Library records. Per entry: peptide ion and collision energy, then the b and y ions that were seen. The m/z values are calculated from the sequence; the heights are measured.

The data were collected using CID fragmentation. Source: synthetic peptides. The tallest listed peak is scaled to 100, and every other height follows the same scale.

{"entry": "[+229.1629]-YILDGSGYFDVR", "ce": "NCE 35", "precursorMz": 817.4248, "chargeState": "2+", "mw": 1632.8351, "peaks": [[1360.662, 100, "b(10)"], [734.429, 83, "b(4)"], [900.421, 75, "y(8)"], [274.187, 43, "y(2)"], [1128.532, 14, "y(10)"], [393.234, 13, "b(1)"], [506.318, 13, "b(2)"], [1241.616, 13, "y(11)"], [619.402, 10, "b(3)"], [1015.448, 9, "y(9)"], [935.504, 6, "b(7)"], [1098.567, 6, "b(8)"], [791.450, 4, "b(5)"], [878.482, 4, "b(6)"], [1245.635, 4, "b(9)"], [1459.731, 4, "b(11)"], [756.367, 3, "y(6)"], [843.400, 1, "y(7)"]]}

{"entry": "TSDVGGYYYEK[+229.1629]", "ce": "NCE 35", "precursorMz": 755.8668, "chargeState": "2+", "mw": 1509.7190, "peaks": [[831.445, 100, "y(4)"], [668.382, 84, "y(3)"], [1108.551, 82, "y(7)"], [505.318, 43, "y(2)"], [1051.530, 38, "y(6)"], [376.276, 36, "y(1)"], [680.289, 34, "b(7)"], [661.827, 30, "y(9) 2+"], [843.352, 30, "b(8)"], [994.508, 30, "y(5)"], [1006.415, 19, "b(9)"], [604.313, 15, "y(8) 2+"], [304.114, 12, "b(3)"], [1135.458, 12, "b(10)"], [403.182, 11, "b(4)"], [460.204, 7, "b(5)"], [517.225, 6, "b(6)"], [1207.620, 6, "y(8)"], [554.779, 5, "y(7) 2+"], [526.269, 4, "y(6) 2+"], [1322.647, 1, "y(9)"]]}

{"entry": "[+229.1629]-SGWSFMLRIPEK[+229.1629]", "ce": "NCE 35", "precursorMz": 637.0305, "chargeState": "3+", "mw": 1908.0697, "peaks": [[602.371, 100, "y(3)"], [597.818, 74, "b(8) 2+"], [376.276, 39, "y(1)"], [796.945, 30, "y(11) 2+"], [715.455, 29, "y(4)"], [767.408, 27, "b(11) 2+"], [794.403, 22, "b(5)"], [925.444, 22, "b(6)"], [675.394, 14, "y(9) 2+"], [768.434, 13, "y(10) 2+"], [654.360, 12, "b(9) 2+"], [505.318, 10, "y(2)"], [558.344, 9, "y(7) 2+"], [560.303, 9, "b(3)"], [301.689, 7, "y(3) 2+"], [647.335, 7, "b(4)"], [1038.528, 6, "b(7)"], [1115.681, 5, "y(7)"], [317.202, 4, "b(1)"], [374.224, 4, "b(2)"], [436.282, 4, "y(5) 2+"], [492.824, 4, "y(6) 2+"], [253.163, 3, "y(2) 2+"], [871.556, 3, "y(5)"], [358.231, 2, "y(4) 2+"], [702.887, 2, "b(10) 2+"], [1307.713, 2, "b(9)"], [984.640, 1, "y(6)"], [1194.629, 1, "b(8)"]]}

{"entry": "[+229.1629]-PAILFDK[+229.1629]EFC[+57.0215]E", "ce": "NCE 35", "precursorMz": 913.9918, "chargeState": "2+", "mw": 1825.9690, "peaks": [[886.524, 100, "b(6)"], [840.465, 93, "b(10) 2+"], [941.460, 83, "y(5)"], [686.916, 55, "b(8) 2+"], [1316.639, 41, "y(8)"], [760.450, 40, "b(9) 2+"], [1203.555, 39, "y(7)"], [511.344, 34, "b(3)"], [624.428, 34, "b(4)"], [398.260, 25, "b(2)"], [1056.487, 25, "y(6)"], [771.497, 22, "b(5)"], [1429.724, 18, "y(9)"], [622.394, 12, "b(7) 2+"], [471.234, 11, "y(5) 2+"], [715.365, 8, "y(9) 2+"], [658.823, 5, "y(8) 2+"], [1243.781, 5, "b(7)"], [584.202, 4, "y(4)"], [602.281, 4, "y(7) 2+"], [750.884, 4, "y(10) 2+"], [1372.824, 4, "b(8)"], [308.091, 2, "y(2)"], [455.159, 2, "y(3)"], [528.747, 2, "y(6) 2+"], [1500.761, 2, "y(10)"], [1519.892, 2, "b(9)"]]}

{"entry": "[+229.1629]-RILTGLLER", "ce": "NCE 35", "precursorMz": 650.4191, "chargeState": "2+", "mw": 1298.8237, "peaks": [[1125.719, 100, "b(8)"], [563.363, 76, "b(8) 2+"], [914.567, 57, "y(8)"], [386.271, 34, "b(1)"], [344.703, 27, "y(6) 2+"], [499.355, 21, "b(2)"], [587.351, 19, "y(5)"], [996.677, 15, "b(7)"], [801.483, 13, "y(7)"], [688.399, 11, "y(6)"], [883.593, 10, "b(6)"], [612.439, 9, "b(3)"], [442.300, 6, "b(6) 2+"], [770.509, 5, "b(5)"], [530.330, 4, "y(4)"], [304.162, 3, "y(2)"], [385.758, 3, "b(5) 2+"], [417.246, 3, "y(3)"], [713.487, 1, "b(4)"]]}

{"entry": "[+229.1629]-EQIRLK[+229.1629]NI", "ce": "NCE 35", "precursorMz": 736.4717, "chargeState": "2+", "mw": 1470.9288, "peaks": [[670.924, 100, "b(7) 2+"], [557.369, 34, "y(7) 2+"], [613.903, 17, "b(6) 2+"], [600.355, 11, "b(3)"], [716.487, 11, "y(4)"], [359.213, 8, "b(1)"], [487.271, 8, "b(2)"], [603.403, 8, "y(3)"], [756.457, 8, "b(4)"], [1113.731, 8, "y(7)"], [872.588, 6, "y(5)"], [985.672, 4, "y(6)"], [493.340, 2, "y(6) 2+"], [869.541, 2, "b(5)"]]}